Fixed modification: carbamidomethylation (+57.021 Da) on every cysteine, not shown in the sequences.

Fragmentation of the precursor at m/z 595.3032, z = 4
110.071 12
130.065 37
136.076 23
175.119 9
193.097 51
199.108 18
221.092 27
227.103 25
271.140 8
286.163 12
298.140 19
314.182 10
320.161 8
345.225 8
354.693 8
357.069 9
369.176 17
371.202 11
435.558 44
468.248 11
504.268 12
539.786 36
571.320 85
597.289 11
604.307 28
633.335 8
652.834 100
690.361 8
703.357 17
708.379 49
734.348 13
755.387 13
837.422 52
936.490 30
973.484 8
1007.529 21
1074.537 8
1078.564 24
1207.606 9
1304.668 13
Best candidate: GYVK[GG]AGPWTPEAAVEHPEAVR (0.99)
Elemental formula: C107H160N30O32
Monoisotopic mass: 2377.1815 Da
Mass error: +0.9 ppm
Share of listed intensity explained: 91%
Fragment matches:
- y12++, 652.834
- y5+, 571.320
- y7+, 837.422
- a2+, 193.097
- y6+, 708.379
- y12+++, 435.558
- y10++, 539.786
- y8+, 936.490
- y11++, 604.307
- b2+, 221.092
- int(PE), 227.103
- y10+, 1078.564
- imm Y, 136.076
- y9+, 1007.529
- int(PEA), 298.140
- int(TP), 199.108
- int(PEAA), 369.176
- y13++, 703.357
- y12+, 1304.668
- imm H, 110.071
- y5++, 286.163
- y9++, 504.268
- int(K[GG]AG), 371.202
- int(PEAAVE), 597.289
- int(PEAAV), 468.248
- int(K[GG]A), 314.182
- y1+, 175.119
- y11+, 1207.606
- b5+, 633.335
- b6+, 690.361
- b8+, 973.484
- y3+, 345.225
- b3+, 320.161
- y6++, 354.693
- b9+, 1074.537

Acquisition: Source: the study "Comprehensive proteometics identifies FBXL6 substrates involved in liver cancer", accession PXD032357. Source organism: Mus musculus. Experimental condition: material: liver tissue; health: normal tissue. The enzyme used for digestion was trypsin. Acquired on Orbitrap Fusion with HCD.